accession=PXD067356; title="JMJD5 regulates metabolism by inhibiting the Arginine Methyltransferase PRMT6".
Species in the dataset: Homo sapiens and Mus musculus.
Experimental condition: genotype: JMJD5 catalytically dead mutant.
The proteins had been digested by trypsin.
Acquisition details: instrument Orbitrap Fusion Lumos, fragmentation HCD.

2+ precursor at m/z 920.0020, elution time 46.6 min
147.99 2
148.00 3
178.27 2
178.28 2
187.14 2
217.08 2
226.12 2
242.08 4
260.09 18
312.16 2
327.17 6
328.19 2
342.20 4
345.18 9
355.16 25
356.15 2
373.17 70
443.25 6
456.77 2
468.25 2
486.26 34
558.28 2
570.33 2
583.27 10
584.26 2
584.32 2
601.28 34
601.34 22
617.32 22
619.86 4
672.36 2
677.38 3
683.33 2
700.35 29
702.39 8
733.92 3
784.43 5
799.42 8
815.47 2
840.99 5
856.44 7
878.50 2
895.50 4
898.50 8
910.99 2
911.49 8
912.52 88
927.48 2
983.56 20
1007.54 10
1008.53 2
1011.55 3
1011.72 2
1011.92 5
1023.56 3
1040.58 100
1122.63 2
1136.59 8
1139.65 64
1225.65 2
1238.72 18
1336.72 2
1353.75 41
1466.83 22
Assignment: [Carbamyl]-DTIIDVVGAPLTPNSRK
Confidence in the match: 0.65
Competing matches: nothing close
Observed mass: 1837.989 Da
Ions assigned: int. GAP 226.12, b2-H2O 242.08, b2 260.09, int. IDV 328.19, int. IID 342.20, a3 345.18, b3-H2O 355.16, b3 373.17, int. TIID 443.25, y8 2+ 456.77, b4-H2O 468.25, b4 486.26, y11 2+ 570.33, b5-H2O 583.27, y5-NH3 584.32, b5 601.28, y5 601.34, y12 2+ 619.86, a6 672.36, y13 2+ 677.38, b6 700.35, y6 702.39, y14 2+ 733.92, b7 799.42, y7 815.47, y16 2+ 840.99, b8 856.44, y8-NH3 895.50, parent-H2O 2+ 910.99, parent-NH3 2+ 911.49, y8 912.52, b9 927.48, y9 983.56, y10-NH3 1023.56, y10 1040.58, y11-NH3 1122.63, y11 1139.65, y12 1238.72, y13-NH3 1336.72, y13 1353.75, y14 1466.83